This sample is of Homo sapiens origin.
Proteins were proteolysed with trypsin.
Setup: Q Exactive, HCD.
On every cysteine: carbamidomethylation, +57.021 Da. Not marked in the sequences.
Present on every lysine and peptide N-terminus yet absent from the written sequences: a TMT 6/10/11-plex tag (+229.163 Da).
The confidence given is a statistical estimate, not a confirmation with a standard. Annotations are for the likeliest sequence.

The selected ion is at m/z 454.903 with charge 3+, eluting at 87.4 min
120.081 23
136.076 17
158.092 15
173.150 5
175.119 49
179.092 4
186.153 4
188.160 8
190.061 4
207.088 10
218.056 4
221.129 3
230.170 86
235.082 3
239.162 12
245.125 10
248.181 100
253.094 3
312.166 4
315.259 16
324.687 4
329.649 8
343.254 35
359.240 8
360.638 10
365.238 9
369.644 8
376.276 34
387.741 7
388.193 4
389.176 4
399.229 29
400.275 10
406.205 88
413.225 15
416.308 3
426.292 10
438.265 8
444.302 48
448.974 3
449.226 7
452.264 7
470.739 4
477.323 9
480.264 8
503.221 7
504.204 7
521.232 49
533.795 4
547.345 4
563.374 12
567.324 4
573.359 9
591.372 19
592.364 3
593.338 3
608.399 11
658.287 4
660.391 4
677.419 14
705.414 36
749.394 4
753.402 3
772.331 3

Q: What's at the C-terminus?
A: R (arginine).

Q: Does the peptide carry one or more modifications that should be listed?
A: No modifications to list.

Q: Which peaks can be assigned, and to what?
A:
- 175.12: y(1)
- 406.21: y(4)
- 521.23: y(5)
- 658.29: y(6)
- 329.65: y(6)²⁺
- 772.33: y(7)
- 343.25: b(1)
- 444.30: b(2)
- 591.37: b(3)
- 705.41: b(4)
- 158.09: y(1)-NH3
- 245.13: y(2)-NH3
- 388.19: y(4)-H2O
- 389.18: y(4)-NH3
- 503.22: y(5)-H2O
- 504.20: y(5)-NH3
- 426.29: b(2)-H2O
- 573.36: b(3)-H2O
- 413.23: b(5)-NH3²⁺
- 470.74: b(6)-NH3²⁺
- 315.26: a(1)
- 416.31: a(2)
- 563.37: a(3)
- 677.42: a(4)
- 449.23: prec-NH3³⁺
- 253.09: internal-HD
- 120.08: imm. F
- 230.17: cleaved tag

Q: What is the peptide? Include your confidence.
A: LTFNHDGSSR
Confidence in the match: very high, 99%